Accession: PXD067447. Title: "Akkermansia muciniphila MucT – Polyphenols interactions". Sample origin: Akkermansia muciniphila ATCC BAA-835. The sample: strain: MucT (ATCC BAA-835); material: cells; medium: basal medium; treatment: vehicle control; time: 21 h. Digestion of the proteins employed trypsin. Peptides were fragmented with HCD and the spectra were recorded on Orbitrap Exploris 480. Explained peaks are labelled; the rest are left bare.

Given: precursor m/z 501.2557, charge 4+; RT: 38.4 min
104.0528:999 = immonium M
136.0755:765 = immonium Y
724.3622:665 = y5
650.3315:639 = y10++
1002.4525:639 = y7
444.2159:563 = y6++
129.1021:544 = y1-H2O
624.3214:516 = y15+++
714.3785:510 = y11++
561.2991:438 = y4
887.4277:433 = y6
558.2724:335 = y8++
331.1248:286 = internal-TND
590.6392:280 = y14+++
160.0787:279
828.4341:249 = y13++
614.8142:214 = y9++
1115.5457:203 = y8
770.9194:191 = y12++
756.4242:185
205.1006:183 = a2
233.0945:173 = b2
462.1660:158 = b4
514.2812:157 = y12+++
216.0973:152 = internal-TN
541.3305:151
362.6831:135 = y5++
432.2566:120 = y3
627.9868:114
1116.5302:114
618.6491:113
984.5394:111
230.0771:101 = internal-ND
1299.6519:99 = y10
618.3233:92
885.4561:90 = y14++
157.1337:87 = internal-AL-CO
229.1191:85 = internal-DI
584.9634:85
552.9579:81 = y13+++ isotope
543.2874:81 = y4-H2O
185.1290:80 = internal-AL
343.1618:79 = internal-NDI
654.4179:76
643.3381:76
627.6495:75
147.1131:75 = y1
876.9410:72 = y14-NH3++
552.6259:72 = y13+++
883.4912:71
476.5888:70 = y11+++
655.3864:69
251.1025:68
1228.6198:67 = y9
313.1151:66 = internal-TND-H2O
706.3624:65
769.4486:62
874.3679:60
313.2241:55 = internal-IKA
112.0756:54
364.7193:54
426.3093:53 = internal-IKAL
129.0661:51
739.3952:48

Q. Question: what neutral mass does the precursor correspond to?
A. Mass (neutral) 2000.994 Da, computed as (m/z − 1.00728) × 4.

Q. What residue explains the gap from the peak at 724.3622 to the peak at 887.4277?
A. The step is 163.0655; tyrosine (Y) has residue mass 163.0633 and matches it.

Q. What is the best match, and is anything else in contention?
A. MTNDIKALIDYYEREK (firm)

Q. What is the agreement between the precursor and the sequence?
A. Error in ppm: +3.0 (calculated m/z 501.2542).

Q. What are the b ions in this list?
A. b2 and b4.

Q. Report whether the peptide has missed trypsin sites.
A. The number of missed sites is 2: after K6 and R14.